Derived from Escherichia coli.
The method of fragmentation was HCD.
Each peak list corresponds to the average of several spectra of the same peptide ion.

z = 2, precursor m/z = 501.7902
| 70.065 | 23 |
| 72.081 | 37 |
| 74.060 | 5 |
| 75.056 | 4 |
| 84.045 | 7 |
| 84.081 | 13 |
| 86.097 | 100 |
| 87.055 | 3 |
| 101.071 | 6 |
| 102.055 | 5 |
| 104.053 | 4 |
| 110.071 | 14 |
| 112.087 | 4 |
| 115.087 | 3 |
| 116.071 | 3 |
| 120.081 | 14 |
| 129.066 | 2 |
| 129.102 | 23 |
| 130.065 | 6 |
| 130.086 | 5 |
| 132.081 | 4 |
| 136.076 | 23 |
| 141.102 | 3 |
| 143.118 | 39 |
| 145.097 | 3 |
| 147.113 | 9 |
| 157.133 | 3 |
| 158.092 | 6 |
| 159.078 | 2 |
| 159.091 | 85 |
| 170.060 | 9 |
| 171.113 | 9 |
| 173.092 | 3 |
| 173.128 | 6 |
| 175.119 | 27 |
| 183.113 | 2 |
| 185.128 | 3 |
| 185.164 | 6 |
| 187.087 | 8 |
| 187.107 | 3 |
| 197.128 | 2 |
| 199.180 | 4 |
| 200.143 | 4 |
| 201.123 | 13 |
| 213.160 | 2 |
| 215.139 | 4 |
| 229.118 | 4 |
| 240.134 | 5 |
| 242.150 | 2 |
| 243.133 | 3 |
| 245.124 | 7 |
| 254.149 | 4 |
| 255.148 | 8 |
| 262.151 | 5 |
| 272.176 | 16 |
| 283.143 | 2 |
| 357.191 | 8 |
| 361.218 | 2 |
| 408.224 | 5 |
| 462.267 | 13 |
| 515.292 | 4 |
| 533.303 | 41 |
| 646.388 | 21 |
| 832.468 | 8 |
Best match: GIWLATVSR
Probability correct: 0.99
Calculated monoisotopic mass: 1001.5658 Da
Organism: Escherichia coli
Matched peaks:
72.081: Imm-V
74.060: Imm-T
86.097: Imm-L/I
112.087: Imm-R-NH3
143.118: a2
145.097: internal AT-CO
157.133: internal LA-CO
158.092: y1-NH3
159.091: Imm-W
171.113: b2
173.092: internal AT
173.128: internal TV-CO
175.119: y1
183.113: internal TV-H2O
185.128: internal LA
187.107: internal VS
201.123: internal TV
245.124: y2-NH3
262.151: y2
357.191: b3
361.218: y3
408.224: y7-NH3^2
462.267: y4
515.292: y5-H2O
533.303: y5
646.388: y6
832.468: y7